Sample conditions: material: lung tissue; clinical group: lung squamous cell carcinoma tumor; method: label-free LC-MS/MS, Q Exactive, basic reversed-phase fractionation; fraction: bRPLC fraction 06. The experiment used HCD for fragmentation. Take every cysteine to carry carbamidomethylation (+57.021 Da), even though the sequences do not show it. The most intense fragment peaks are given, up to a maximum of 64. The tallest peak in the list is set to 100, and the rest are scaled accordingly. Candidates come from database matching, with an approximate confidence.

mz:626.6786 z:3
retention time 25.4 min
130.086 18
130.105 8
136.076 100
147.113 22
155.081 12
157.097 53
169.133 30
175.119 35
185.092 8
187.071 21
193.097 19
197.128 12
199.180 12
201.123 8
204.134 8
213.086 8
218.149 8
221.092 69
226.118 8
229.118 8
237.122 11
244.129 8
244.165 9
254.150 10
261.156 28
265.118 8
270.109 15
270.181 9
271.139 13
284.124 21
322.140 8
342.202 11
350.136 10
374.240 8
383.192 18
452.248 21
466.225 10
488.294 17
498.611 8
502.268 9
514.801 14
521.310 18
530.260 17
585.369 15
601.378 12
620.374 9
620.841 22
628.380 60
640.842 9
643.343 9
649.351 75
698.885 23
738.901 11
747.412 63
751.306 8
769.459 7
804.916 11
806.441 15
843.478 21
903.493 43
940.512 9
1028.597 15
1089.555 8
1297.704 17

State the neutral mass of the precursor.
It comes to 1877.014 Da, via (m/z − 1.00728) × 3.

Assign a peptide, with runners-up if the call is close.
* [+43.0058]-ILDPVGPDGKNQLGQKR (confidence 0.99)

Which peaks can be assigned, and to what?
175.119	y1
488.294	y4
601.378	y5
843.478	y7
1028.597	y9
514.801	y9^2+
620.841	y11^2+
1297.704	y12
649.351	y12^2+
698.885	y13^2+
747.412	y14^2+
498.611	y14^3+
157.097	b1
270.181	b2
640.842	y12-17^2+
738.901	y14-17^2+
254.150	int. PVG
270.109	int. GPD